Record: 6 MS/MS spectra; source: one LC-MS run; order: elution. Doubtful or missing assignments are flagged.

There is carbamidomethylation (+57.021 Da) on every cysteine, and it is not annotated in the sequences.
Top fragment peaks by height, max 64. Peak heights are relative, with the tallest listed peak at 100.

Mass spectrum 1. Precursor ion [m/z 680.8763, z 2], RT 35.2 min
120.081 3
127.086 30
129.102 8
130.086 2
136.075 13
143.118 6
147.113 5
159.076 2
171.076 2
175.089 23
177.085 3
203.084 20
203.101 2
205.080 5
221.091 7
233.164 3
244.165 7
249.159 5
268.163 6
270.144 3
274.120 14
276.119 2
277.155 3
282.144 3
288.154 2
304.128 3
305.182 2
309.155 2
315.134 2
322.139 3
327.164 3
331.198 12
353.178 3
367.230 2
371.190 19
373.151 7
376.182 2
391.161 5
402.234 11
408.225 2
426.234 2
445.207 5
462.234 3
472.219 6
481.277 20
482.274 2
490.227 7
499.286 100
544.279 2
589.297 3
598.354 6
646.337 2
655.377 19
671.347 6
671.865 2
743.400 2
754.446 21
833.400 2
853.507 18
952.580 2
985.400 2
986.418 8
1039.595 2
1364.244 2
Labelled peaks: 129.102: y1-H2O; 130.086: y1-NH3; 136.075: imm. Y; 147.113: y1; 159.076: internal-GT; 203.084: b2-H2O; 221.091: b2; 282.144: internal-PPS; 288.154: y3-NH3; 304.128: b3-H2O; 305.182: y3; 322.139: b3; 353.178: internal-PPSA; 391.161: b4-H2O; 402.234: y4; 481.277: y5-H2O; 490.227: b5-H2O; 499.286: y5; 589.297: b6-H2O; 598.354: y6; 655.377: y7; 671.865: prec-H2O^2; 754.446: y8; 853.507: y9; 952.580: y10
Hits:
1) YGTSVVVGVPPSAK: 99%
Mass error: -1.3 ppm
Order taken from the database: Y1-G2, S12-A13

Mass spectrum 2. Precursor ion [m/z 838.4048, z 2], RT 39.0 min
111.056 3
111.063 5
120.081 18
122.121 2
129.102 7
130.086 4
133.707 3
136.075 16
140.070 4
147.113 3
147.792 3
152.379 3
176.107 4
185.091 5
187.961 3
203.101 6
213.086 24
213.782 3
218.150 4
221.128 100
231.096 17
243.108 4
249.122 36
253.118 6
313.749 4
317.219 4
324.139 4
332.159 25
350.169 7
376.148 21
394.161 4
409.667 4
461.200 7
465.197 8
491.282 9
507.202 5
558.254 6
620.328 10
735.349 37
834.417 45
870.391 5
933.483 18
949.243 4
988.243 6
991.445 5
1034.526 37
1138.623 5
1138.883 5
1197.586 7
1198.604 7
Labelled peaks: 120.081: imm. F; 129.102: y1-H2O; 130.086: y1-NH3; 136.075: imm. Y; 147.113: y1; 203.101: internal-TE-CO; 213.086: internal-TE-H2O; 218.150: y2; 221.128: a2; 231.096: internal-TE; 249.122: b2; 317.219: y3; 332.159: b3-H2O; 350.169: b3; 376.148: internal-TEY-H2O; 394.161: internal-TEY; 461.200: b4-H2O; 491.282: y5; 620.328: y6; 735.349: y7; 834.417: y8; 933.483: y9; 1034.526: y10; 1197.586: y11
Hits:
1) TFTEYTVVDESSVAK: 99%
Mass error: -2.3 ppm
Order taken from the database: T1-F2

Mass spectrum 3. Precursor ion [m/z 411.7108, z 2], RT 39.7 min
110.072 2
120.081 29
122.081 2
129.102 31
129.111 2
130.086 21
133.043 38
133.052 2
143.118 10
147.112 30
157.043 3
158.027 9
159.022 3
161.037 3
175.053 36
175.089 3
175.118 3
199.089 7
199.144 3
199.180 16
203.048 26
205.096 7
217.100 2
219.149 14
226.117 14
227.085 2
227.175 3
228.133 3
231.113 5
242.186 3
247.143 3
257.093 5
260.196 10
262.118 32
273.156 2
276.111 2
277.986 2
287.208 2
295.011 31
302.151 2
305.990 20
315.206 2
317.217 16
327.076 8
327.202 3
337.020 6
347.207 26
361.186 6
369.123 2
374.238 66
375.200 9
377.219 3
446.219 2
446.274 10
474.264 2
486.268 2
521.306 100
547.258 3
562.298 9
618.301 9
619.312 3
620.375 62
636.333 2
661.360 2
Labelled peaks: 120.081: imm. F; 129.102: y1-H2O; 130.086: y1-NH3; 133.043: imm. C(cam); 147.112: y1; 175.053: a1; 203.048: b1; 205.096: internal-FG; 219.149: internal-VF-CO; 228.133: internal-GGL; 242.186: y2-H2O; 247.143: internal-VF; 260.196: y2; 262.118: internal-FGG; 317.217: y3; 361.186: internal-VFGG; 374.238: y4; 375.200: internal-FGGL; 521.306: y5; 620.375: y6
Hits:
1) (ac)-CVFGGLK: 99%
Mass error: -4.3 ppm
Order taken from the database: none

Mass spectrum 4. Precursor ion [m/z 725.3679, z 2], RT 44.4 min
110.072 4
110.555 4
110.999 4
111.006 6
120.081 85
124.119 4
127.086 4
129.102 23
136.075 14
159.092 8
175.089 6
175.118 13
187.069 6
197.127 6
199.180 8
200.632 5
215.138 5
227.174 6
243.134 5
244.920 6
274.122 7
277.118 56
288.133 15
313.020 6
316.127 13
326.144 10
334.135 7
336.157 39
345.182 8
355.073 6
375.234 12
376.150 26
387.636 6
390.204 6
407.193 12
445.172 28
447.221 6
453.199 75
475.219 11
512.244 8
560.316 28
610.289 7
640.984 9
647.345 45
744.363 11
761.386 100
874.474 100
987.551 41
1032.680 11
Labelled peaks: 120.081: imm. F; 175.118: y1; 187.069: b2; 199.180: internal-LL-CO; 215.138: internal-EL-CO; 227.174: internal-LL; 243.134: internal-EL; 277.118: internal-FE; 316.127: b3-H2O; 334.135: b3; 375.234: y3; 390.204: internal-FEL; 445.172: b4-H2O; 447.221: internal-GFEL; 560.316: y5; 647.345: y6; 744.363: y7-NH3; 761.386: y7; 874.474: y8; 987.551: y9
Hits:
1) EGFELLNSGQSIR: 99%
Mass error: -3.2 ppm
Order taken from the database: E1-G2, G9-Q10, S11-I12

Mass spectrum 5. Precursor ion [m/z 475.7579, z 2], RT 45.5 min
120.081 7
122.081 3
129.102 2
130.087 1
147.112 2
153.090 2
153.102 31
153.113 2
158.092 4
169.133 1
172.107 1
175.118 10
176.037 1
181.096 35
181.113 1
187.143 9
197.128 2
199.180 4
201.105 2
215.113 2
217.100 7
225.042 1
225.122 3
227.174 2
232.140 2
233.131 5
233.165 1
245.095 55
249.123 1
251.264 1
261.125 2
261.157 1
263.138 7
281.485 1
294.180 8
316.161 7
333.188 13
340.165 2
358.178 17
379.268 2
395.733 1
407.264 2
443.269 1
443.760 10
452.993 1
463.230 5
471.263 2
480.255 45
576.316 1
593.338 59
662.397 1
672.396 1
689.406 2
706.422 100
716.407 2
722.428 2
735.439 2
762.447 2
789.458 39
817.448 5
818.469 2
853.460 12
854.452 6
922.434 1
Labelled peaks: 120.081: imm. F; 158.092: y1-NH3; 175.118: y1; 181.096: b2-CH4SO; 199.180: internal-LL-CO; 215.113: y2-NH3; 217.100: a2; 227.174: internal-LL; 232.140: y2; 233.131: internal-M(ox)L-CO; 233.165: internal-LF-CO; 245.095: b2; 249.123: internal-FT; 261.125: internal-M(ox)L; 261.157: internal-LF; 294.180: b3-CH4SO; 316.161: y3-NH3; 333.188: y3; 340.165: b3-H2O; 358.178: b3; 407.264: b4-CH4SO; 443.269: a4; 443.760: prec-CH4SO^2; 463.230: y4-NH3; 471.263: b4; 480.255: y4; 576.316: y5-NH3; 593.338: y5; 706.422: y6; 789.458: y7-CH4SO; 853.460: y7
Hits:
1) PM(ox)LLFTGR: 99%
Mass error: -4.5 ppm
Order taken from the database: none

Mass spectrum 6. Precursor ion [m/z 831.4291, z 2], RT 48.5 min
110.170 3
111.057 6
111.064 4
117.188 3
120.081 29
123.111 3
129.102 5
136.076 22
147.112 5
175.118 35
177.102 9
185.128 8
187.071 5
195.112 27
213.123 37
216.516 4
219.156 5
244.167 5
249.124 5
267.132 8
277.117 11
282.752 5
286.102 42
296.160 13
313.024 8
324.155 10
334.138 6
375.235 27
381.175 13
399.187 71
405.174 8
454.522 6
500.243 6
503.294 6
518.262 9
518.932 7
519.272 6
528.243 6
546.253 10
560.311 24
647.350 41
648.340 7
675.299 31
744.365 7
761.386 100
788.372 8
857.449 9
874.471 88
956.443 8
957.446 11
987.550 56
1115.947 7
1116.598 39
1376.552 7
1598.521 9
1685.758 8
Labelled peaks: 120.081: imm. F; 500.243: y4-H2O
Hits:
1) (ac)-SRIFEILNELQEE: 60%
2) anything else: 40%

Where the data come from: Sample source (organism): Homo sapiens. The data were collected using HCD fragmentation.